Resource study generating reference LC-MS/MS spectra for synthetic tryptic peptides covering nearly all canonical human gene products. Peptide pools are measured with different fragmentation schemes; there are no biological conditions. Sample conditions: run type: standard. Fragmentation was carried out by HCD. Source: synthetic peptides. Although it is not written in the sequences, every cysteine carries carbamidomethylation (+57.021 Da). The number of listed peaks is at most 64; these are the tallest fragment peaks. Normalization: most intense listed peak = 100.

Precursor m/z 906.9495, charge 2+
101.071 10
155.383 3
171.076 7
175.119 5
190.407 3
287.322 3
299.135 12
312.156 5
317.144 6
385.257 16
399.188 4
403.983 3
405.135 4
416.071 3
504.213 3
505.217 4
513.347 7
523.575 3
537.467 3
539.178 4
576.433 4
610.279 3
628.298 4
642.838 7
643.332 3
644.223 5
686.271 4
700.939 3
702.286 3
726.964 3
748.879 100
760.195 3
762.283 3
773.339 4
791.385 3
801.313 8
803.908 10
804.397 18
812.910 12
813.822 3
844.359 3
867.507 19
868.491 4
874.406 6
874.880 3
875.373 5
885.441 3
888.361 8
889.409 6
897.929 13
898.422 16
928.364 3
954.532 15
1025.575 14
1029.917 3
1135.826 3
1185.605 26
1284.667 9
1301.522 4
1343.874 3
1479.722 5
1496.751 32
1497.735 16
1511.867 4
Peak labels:
y1 +R 175.119
y3 +PL 385.257
y4 +K 513.347
y7 +PQE 867.507
y8 +S 954.532
y9 +A 1025.575
y10 +C 1185.605
y11 +V 1284.667
y11²⁺ 642.838
y13 +PD 1496.751
y13²⁺ 748.879
y14²⁺ +Q 812.910
b3 +STQ 317.144
b6 +PDV 628.298
y13-NH3 1479.722
y14-H2O²⁺ 803.908
y14-NH3²⁺ 804.397
b2-H2O 171.076
b3-H2O 299.135
b6-H2O 610.279
prec-H2O²⁺ 897.929
prec-NH3²⁺ 898.422
internal PDV 312.156
Q immonium 101.071
Proposed peptide: STQPDVCASPQEKPLR, probability 99%
Modified residues: only the fixed ones; Elemental formula: C75H125N23O27S; Calculated monoisotopic mass: 1811.8836 Da; Mass error: +0.5 ppm; Share of listed intensity explained: 69%; Bonds covered: 10 of 15; Precursor neutral mass: 1811.884 Da